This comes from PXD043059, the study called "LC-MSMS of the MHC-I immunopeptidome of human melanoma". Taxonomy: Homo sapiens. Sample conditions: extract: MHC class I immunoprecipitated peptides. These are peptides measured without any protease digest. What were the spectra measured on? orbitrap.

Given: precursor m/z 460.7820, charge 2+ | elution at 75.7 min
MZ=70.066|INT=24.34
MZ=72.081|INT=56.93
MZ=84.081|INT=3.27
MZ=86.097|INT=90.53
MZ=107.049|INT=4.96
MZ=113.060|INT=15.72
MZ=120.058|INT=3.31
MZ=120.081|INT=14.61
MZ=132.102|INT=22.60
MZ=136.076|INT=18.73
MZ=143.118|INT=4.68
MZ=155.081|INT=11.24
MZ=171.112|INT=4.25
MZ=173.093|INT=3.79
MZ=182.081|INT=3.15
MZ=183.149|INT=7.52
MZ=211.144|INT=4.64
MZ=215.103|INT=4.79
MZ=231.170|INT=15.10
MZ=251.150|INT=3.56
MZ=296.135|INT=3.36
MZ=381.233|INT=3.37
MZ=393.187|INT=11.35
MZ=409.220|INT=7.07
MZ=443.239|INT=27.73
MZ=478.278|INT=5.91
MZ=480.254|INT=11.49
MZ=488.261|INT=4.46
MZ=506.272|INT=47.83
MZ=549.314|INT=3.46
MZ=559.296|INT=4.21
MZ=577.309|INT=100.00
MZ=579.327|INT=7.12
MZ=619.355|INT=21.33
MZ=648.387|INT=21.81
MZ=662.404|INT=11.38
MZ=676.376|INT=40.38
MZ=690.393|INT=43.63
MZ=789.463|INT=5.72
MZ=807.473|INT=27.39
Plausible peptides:
- LPGTHALVI: 99%
Formula: C43H73N11O11
Precursor error: +0.4 ppm
Intensity explained: 67%
Backbone bonds with an ion: 6 of 8
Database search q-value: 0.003
Taxon: Homo sapiens
Observed mass: 919.549 Da
Matched peaks:
132.102 y1
231.170 y2
807.473 y8
211.144 b2
506.272 b5
577.309 b6
690.393 b7
789.463 b8
488.261 b5-H2O
559.296 b6-H2O
183.149 a2
478.278 a5
549.314 a6
155.081 internal-PG
296.135 internal-GTH
393.187 internal-PGTH
70.066 Imm-P
72.081 Imm-V
86.097 Imm-L/I